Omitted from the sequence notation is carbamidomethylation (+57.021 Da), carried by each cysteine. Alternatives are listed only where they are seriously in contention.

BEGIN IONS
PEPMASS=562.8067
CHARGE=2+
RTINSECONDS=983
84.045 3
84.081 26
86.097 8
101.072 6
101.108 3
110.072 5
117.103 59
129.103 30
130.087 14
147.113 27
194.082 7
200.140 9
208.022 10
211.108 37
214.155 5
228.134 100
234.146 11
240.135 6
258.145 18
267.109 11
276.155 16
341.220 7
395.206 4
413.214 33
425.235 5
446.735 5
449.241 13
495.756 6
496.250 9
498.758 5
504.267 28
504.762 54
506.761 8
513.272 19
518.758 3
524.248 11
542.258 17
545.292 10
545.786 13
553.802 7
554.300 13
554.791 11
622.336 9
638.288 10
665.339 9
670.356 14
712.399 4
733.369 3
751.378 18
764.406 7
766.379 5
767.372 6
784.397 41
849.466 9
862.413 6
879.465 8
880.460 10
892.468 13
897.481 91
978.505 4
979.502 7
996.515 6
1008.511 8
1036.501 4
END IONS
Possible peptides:
1) VQLNKEHEK	0.99
Modifications: none; Formula: C48H81N15O16; Theoretical neutral mass: 1123.5986 Da; Mass error: +0.2 ppm; Share of listed intensity explained: 74%; Backbone bonds with an ion: 8 of 8; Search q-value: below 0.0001
Peak identities: {"84.05": "imm. E-H2O", "84.08": "imm. K-NH3", "86.10": "imm. L/I", "101.07": "imm. Q", "101.11": "imm. K", "110.07": "imm. H", "129.10": "y1-H2O", "130.09": "y1-NH3", "147.11": "y1", "200.14": "a2", "211.11": "b2-NH3", "228.13": "b2", "258.15": "y2-H2O", "267.11": "EH internal", "276.16": "y2", "341.22": "b3", "395.21": "y3-H2O", "413.21": "y3", "425.24": "b7++", "449.24": "y7++", "504.27": "y8-H2O++", "504.76": "y8-NH3++", "513.27": "y8++", "524.25": "y4-H2O", "542.26": "y4", "553.80": "prec-H2O++", "554.30": "prec-NH3++", "670.36": "y5", "712.40": "b6", "766.38": "y6-H2O", "767.37": "y6-NH3", "784.40": "y6", "849.47": "b7", "879.47": "y7-H2O", "880.46": "y7-NH3", "897.48": "y7", "978.51": "b8", "1008.51": "y8-NH3"}

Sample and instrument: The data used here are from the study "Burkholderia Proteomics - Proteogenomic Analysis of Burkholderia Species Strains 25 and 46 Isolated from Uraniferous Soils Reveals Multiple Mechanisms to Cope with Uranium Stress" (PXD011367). Species: Burkholderia sp. H5.7(2011). The sample: strain: SRS-46; genome: SAMN08567954; material: cells; treatment: untreated (no uranium); dose: 0 µM uranium; time: 1 day; medium: 4 M medium with 0.04% yeast extract. Cleaved with trypsin. Instrument | Q Exactive.